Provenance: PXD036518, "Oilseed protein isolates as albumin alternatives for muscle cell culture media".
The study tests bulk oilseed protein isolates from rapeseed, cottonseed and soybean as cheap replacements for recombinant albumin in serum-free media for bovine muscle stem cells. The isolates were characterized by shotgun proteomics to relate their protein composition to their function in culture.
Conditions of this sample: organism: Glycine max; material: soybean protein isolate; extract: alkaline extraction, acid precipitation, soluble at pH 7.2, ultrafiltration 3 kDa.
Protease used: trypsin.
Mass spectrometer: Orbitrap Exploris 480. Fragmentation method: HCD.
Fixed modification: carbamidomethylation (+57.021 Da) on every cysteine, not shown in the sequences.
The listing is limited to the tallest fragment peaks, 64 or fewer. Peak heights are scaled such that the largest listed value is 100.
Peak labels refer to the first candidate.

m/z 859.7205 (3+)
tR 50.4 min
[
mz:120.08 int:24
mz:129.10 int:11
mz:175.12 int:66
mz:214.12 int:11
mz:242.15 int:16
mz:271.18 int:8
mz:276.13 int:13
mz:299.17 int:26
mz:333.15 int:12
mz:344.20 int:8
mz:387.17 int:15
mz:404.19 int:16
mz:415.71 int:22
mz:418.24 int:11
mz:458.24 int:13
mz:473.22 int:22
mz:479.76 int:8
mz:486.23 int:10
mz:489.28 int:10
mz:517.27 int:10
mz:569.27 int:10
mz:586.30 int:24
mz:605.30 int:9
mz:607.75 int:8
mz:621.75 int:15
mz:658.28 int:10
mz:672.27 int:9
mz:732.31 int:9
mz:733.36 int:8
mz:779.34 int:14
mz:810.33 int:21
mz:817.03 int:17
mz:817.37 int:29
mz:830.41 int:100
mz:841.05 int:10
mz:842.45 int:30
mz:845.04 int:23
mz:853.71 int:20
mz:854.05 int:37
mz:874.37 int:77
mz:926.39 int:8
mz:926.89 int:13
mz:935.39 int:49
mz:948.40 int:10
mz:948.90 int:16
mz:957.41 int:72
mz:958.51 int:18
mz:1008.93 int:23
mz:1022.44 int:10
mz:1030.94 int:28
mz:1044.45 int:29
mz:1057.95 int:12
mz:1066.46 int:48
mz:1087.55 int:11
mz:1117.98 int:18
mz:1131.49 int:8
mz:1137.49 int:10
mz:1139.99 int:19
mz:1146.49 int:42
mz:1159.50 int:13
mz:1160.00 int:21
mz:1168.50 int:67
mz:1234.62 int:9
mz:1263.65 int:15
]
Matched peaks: [(175.12, "y1 +R"), (605.30, "y5"), (733.36, "y6 +Q"), (830.41, "y7 +P"), (415.71, "y7^2+"), (958.51, "y8 +K"), (479.76, "y8^2+"), (1087.55, "y9 +E"), (1234.62, "y10 +F"), (957.41, "y16^2+"), (1030.94, "y17^2+ +F"), (1066.46, "y18^2+ +A"), (1139.99, "y19^2+ +F"), (1168.50, "y20^2+ +G"), (779.34, "y20^3+"), (817.03, "y21^3+ +I"), (242.15, "b3 +GAI"), (299.17, "b4 +G"), (517.27, "b6 +FA"), (874.37, "b16^2+"), (948.40, "y16-H2O^2+"), (948.90, "y16-NH3^2+"), (1022.44, "y17-NH3^2+"), (1057.95, "y18-NH3^2+"), (1159.50, "y20-H2O^2+"), (1160.00, "y20-NH3^2+"), (271.18, "a4"), (489.28, "a6"), (853.71, "parent-H2O^3+"), (854.05, "parent-NH3^3+"), (276.13, "int(GFA)"), (120.08, "imm(F)"), (817.37, "y21^3+ isotope")]
Potential peptides:
#1 GAIGFAFPGCPETFEKPQQQSSR, carrying a calcium ion in place of two protons (+37.947 Da) at an undetermined site (fairly high)
Neutral mass: 2576.140 Da